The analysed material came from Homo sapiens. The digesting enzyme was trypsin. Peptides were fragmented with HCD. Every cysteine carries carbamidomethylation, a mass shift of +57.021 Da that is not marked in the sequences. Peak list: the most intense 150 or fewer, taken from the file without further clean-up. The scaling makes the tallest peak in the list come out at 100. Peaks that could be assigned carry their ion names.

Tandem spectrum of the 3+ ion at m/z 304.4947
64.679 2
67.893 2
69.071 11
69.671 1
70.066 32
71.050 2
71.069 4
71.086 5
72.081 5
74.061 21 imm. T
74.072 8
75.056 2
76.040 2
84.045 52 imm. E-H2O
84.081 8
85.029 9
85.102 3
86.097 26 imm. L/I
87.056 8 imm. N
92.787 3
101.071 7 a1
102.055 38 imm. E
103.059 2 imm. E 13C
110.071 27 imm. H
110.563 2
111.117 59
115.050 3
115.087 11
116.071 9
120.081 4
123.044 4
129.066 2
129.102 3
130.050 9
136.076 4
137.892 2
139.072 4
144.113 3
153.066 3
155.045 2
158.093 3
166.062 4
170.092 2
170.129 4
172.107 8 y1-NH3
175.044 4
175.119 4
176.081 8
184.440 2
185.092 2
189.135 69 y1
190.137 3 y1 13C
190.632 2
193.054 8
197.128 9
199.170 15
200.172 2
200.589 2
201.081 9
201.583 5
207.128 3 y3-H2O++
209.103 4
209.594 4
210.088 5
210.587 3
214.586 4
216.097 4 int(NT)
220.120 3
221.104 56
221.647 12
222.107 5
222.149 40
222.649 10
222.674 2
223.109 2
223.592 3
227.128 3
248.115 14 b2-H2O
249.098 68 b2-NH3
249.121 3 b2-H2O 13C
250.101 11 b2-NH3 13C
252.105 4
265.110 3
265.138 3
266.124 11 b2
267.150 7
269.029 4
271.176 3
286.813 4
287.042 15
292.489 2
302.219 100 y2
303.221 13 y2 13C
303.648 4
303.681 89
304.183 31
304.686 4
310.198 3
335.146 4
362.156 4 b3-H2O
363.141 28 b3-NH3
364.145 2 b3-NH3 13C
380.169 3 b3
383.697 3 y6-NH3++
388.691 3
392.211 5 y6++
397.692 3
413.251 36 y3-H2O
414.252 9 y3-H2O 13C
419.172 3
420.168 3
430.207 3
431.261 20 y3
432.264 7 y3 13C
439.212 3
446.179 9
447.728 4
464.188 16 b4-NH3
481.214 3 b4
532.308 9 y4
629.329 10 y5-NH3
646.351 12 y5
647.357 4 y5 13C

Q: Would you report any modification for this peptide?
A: Yes, report methylation on R7.

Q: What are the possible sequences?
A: QHNTEIR[Methyl]
Match probability: 99%
Lower-ranked matches: none